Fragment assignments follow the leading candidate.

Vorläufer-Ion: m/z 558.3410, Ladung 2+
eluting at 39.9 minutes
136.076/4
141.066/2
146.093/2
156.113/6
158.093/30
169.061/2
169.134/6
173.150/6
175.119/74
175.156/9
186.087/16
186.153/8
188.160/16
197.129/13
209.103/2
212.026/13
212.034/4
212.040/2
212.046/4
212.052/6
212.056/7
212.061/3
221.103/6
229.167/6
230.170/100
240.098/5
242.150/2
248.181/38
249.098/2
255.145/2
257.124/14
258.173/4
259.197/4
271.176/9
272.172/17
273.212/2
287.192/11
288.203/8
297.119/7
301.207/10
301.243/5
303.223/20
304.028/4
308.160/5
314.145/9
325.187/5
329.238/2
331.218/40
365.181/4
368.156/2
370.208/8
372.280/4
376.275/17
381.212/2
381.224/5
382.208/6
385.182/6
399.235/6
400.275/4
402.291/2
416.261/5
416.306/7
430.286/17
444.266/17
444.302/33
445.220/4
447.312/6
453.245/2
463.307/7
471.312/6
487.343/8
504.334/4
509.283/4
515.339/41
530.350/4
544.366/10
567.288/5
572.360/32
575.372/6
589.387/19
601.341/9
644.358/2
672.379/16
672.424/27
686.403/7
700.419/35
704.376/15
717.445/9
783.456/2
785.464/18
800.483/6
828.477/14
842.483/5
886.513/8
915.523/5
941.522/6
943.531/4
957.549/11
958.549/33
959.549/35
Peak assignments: 175.119: y1+ +R, 288.203: y2+ +I, 416.261: y3+ +Q, 601.341: y5+ +GQ, 672.379: y6+ +A, 785.464: y7+ +L, 331.218: b1+ +(tmt)-T, 444.302: b2+ +L, 515.339: b3+ +A, 572.360: b4+ +G, 700.419: b5+ +Q, 828.477: b6+ +Q, 158.093: y1-NH3+, 271.176: y2-NH3+, 399.235: y3-NH3+, 303.223: a1+, 416.306: a2+, 487.343: a3+, 544.366: a4+, 672.424: a5+, 800.483: a6+, 242.150: int(LAG), 257.124: int(AGQ), 314.145: int(GQQ), 370.208: int(QQI), 385.182: int(AGQQ), 230.170: tag ion
Hits:
1) (tmt)-TLAGQQIR [99%]
Mods: a TMT 6/10/11-plex tag on the N-terminus
Elemental formula: C45[13C]4H87N14[15N]O14
Calculated mass: 1114.6661 Da
Precursor error: +1.2 ppm
Backbone bonds with an ion: 7 of 7
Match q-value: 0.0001
Source protein: Aldehyde oxidase 3 (Aox3, G3X982)
Order taken from the database: none

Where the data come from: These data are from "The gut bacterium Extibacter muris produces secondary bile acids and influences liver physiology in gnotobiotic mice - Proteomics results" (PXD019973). Source organism: Mus musculus. Recorded for this sample: material: liver. Proteins were digested with trypsin. Mass spectrometer: Q Exactive HF.